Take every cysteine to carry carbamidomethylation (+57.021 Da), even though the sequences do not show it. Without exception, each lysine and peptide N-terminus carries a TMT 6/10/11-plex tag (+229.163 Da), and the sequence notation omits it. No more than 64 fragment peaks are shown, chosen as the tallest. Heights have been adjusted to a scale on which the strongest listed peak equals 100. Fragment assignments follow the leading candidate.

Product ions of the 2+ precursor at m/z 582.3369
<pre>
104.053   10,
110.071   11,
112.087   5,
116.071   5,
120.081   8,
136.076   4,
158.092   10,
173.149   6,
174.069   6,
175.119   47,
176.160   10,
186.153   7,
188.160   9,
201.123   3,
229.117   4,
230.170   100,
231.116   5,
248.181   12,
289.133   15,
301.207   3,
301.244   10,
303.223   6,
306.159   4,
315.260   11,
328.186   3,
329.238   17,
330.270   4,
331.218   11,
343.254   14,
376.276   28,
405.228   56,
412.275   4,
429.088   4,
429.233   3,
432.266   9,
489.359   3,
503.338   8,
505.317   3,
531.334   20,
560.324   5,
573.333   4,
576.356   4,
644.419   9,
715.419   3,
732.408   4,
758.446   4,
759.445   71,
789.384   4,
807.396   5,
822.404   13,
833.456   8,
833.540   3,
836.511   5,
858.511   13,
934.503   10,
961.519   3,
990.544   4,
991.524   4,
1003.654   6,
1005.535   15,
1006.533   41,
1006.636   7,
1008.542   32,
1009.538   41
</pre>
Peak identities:
* 175.119 = y1
* 306.159 = y2
* 405.228 = y3
* 732.408 = y6
* 833.456 = y7
* 331.218 = b1
* 432.266 = b2
* 531.334 = b3
* 644.419 = b4
* 759.445 = b5
* 858.511 = b6
* 158.092 = y1-NH3
* 289.133 = y2-NH3
* 303.223 = a1
* 503.338 = a3
* 573.333 = p-H2O^2+
* 328.186 = internal VLD
* 429.233 = internal TVLD
* 104.053 = immonium M
* 112.087 = immonium R-NH3
* 230.170 = whole tag
Leading candidate: TTVLDVMR 0.99
Mods: only the fixed ones
Formula: C47[13C]4H91N12[15N]O15S
Error: +0.8 ppm
Share of listed intensity explained: 51%
Precursor neutral mass: 1162.659 Da
Residues whose order the peaks leave open: none

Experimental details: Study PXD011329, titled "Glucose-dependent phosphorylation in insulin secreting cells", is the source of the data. The sample was prepared from Rattus norvegicus. The sample: strain: INS-1E; material: cell lysate; medium: Krebs-Ringer bicarbonate HEPES buffer; multiplexed conditions: high glucose 16.7 mM and low glucose 2.5 mM at 5, 30 and 60 min. The peptides come from proteins digested with trypsin. Which instrument? LTQ Orbitrap Elite.